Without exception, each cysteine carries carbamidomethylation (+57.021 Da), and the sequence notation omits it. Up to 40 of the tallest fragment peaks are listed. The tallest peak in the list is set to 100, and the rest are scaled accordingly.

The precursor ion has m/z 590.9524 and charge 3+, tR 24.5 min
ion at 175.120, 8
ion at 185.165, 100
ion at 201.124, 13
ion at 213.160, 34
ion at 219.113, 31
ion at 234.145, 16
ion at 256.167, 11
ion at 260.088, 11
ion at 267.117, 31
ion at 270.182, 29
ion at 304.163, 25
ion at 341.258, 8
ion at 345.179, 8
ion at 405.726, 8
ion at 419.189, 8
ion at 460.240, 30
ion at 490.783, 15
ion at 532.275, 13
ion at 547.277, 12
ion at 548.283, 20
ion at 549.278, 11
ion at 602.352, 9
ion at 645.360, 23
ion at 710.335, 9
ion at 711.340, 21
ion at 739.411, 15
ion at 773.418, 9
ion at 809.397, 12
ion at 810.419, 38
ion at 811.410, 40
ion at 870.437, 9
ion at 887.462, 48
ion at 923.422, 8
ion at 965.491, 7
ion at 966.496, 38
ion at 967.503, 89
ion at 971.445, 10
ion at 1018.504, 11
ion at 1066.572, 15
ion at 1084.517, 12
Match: IDEDTIIDEHEINSK, probability 0.60; alternatively something else, probability 0.40
Observed mass: 1769.835 Da
Peak identities:
mz,ion
201.12,a2
234.15,y2
710.34,y6-NH3
971.45,y8
1084.52,y9

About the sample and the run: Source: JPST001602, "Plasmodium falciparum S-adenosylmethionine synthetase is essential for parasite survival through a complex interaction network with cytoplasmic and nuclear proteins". Sample details: organism: Plasmodium falciparum; strain: NF54; extract: streptavidin pull-down of biotinylated proteins; method: nanoLC-MS/MS Orbitrap Exploris 480 DDA positive mode. Peptides were generated by digestion with trypsin. The fragments were produced by HCD.